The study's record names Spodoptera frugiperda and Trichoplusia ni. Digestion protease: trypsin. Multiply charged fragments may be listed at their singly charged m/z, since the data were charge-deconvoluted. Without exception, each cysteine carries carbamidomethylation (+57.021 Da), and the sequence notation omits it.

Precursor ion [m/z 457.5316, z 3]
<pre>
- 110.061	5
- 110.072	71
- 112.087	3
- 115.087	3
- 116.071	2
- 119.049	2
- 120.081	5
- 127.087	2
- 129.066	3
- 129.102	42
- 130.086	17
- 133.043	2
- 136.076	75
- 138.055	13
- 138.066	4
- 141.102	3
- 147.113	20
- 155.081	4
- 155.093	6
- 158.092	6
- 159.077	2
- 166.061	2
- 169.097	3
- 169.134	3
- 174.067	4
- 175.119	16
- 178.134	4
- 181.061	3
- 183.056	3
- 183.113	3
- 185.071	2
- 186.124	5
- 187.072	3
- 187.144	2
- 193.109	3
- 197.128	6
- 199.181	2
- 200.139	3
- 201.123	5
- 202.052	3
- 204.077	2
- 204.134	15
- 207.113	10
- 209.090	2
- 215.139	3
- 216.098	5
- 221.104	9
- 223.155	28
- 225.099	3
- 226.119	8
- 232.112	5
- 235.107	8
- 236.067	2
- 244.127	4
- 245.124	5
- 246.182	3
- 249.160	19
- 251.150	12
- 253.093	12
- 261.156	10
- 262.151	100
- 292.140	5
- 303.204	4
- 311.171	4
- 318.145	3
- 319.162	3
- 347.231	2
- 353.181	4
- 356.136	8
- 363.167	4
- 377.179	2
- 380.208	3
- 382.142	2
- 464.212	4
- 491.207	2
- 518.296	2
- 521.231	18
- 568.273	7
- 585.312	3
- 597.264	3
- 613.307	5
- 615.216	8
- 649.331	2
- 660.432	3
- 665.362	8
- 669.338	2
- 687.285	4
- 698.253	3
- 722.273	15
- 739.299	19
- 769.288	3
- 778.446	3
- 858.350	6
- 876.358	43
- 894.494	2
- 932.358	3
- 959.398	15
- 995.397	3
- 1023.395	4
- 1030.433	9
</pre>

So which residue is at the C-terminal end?
R = arginine.

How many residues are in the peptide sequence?
The peptide has 11 residues.

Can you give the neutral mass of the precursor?
1369.573 Da [(m/z − 1.00728) × 3].

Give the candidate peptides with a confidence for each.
{"IYAM[+15.9949]HW[+31.9898]GSDSR": "fairly high"}

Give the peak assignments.
immonium H = 110.072; immonium R-NH3 = 112.087; immonium Y = 136.076; y1-NH3 = 158.092; y1 = 175.119; int. YA-CO = 207.113; int. YA = 235.107; y2-NH3 = 245.124; a2 = 249.160; y2 = 262.151; int. HW[+31.9898] = 356.136; y3 = 377.179; int. YAM[+15.9949] = 382.142; y4 = 464.212; y5 = 521.231; y6-NH3 = 722.273; y6 = 739.299; y7-H2O = 858.350; y7 = 876.358; y8-CH4SO = 959.398; y8 = 1023.395; y9-CH4SO = 1030.433

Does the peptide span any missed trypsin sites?
No site was missed.

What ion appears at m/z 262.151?
m/z 262.151 is y2: the last 2 residues (SR), charge 1+.

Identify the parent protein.
Guanine nucleotide-binding protein subunit beta-1 (LOC118281899, A0A2H1WJ95, Spodoptera frugiperda), residues 61 to 71; the same sequence is also encoded elsewhere (other genes: 1).